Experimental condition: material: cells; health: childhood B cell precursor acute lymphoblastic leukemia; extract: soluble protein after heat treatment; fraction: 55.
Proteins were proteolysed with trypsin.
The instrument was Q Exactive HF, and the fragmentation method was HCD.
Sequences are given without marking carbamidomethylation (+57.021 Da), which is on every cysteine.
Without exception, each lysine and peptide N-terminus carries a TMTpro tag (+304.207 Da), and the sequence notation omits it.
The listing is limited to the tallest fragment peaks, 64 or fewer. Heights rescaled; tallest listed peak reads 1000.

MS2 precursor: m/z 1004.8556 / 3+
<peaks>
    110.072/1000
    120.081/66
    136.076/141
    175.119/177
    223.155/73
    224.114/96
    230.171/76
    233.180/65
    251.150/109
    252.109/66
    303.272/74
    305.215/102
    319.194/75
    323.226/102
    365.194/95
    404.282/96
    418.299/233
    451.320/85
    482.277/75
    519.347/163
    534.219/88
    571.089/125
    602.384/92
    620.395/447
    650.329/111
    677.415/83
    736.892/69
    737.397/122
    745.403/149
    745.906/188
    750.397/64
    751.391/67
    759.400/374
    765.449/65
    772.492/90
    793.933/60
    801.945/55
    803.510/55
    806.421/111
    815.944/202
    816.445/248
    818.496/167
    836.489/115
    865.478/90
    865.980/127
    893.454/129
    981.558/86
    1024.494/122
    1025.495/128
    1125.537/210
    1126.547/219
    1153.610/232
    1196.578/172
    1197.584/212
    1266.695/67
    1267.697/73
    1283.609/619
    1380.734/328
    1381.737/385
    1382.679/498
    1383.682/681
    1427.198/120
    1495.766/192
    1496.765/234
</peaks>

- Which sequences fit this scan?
  LTTPTYGDLNHLVSATMSGVTTCLR - 0.99

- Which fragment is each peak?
  175.119 is y1, 650.329 is y5, 806.421 is y7, 893.454 is y8, 1024.494 is y9, 1125.537 is y10, 1196.578 is y11, 1283.609 is y12, 1382.679 is y13, 1495.766 is y14, 418.299 is b1, 519.347 is b2, 620.395 is b3, 818.496 is b5, 981.558 is b6, 1153.610 is b8, 1266.695 is b9, 1380.734 is b10, 759.400 is b11^2+, 815.944 is b12^2+, 865.478 is b13^2+, 602.384 is b3-18, 750.397 is b11-18^2+, 223.155 is internal HL-28, 224.114 is internal NH-28, 251.150 is internal HL, 252.109 is internal NH, 365.194 is internal LNH, 534.219 is internal PTYGD, 110.072 is imm(H), 136.076 is imm(Y), 305.215 is tag ion, 816.445 is b12^2+ 13C, 865.980 is b13^2+ 13C, 1025.495 is y9 13C, 1126.547 is y10 13C, 1197.584 is y11 13C, 1267.697 is b9 13C, 1381.737 is b10 13C, 1383.682 is y13 13C, 1496.765 is y14 13C

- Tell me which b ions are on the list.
  b1, b2, b3, b5, b6, b8, b9, b10, b11, b12 and b13.

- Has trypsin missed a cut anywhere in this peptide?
  None present.